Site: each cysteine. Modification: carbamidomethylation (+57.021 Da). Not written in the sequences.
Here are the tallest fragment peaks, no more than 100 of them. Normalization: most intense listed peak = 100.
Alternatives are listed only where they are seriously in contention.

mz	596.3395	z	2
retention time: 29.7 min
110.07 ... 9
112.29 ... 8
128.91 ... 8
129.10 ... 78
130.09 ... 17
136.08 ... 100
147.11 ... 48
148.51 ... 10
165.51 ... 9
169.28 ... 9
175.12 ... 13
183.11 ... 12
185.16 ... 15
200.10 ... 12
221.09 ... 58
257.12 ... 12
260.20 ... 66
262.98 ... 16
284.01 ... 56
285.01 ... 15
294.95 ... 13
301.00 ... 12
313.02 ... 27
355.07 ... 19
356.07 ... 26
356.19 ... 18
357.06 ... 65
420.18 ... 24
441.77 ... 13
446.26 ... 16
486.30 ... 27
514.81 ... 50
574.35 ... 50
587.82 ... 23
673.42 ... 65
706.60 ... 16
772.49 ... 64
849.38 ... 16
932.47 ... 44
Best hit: YGAQVVKGELK
Match confidence: 99%
PTMs: none; Formula: C54H90N14O16; Explained intensity: 68%; Bonds covered: 8 of 10; Protein: BTB/POZ domain-containing protein 9 (BTBD9, Q96Q07); Protein positions: 282-292; Species: Homo sapiens; Measured neutral mass: 1190.664 Da; Order not shown by the fragments: A3-Q4, G8-E9
Identified fragments:
136.08,imm. Y
129.10,y1-H2O
260.20,y2
673.42,y6
772.49,y7
221.09,b2
574.35,y5
514.81,y10++
147.11,y1
932.47,b9
486.30,y9++
420.18,b4
587.82,precursor-NH3++
356.19,internal-GAQV
130.09,y1-NH3
446.26,y4
441.77,y8-H2O++
200.10,internal-AQ
257.12,internal-GAQ

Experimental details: This one is from Homo sapiens. The peptides result from digestion with trypsin. Fragment ions were generated by HCD.